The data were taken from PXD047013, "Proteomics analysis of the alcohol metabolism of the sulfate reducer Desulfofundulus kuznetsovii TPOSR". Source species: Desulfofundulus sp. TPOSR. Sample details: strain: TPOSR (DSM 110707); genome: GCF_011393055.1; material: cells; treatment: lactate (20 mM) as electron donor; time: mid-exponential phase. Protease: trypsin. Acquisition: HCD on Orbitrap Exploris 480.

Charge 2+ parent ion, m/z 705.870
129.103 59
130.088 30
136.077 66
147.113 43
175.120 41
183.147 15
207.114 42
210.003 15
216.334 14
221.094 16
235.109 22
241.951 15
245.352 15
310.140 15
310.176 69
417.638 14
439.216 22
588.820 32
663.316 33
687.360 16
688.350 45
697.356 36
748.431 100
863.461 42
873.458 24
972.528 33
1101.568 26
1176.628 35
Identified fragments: y1-H2O at 129.10, y1-NH3 at 130.09, Imm-Y at 136.08, y1 at 147.11, a2 at 207.11, internal YG at 221.09, b2 at 235.11, y2 at 310.18, y3 at 439.22, y10++ at 588.82, b6 at 663.32, parent-NH3++ at 697.36, y6 at 748.43, y7 at 863.46, b8 at 873.46, b9 at 972.53, b10 at 1101.57, y10 at 1176.63
Best candidate: AYGQKDPLVEYK
Assignment confidence: very high, 99%
Close rivals: none
Monoisotopic mass: 1409.7191 Da; Cleavages seen: 7 of 11; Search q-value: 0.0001; Observed mass: 1409.725 Da; Residues whose order the peaks leave open: A1-Y2, G3-K5, P7-L8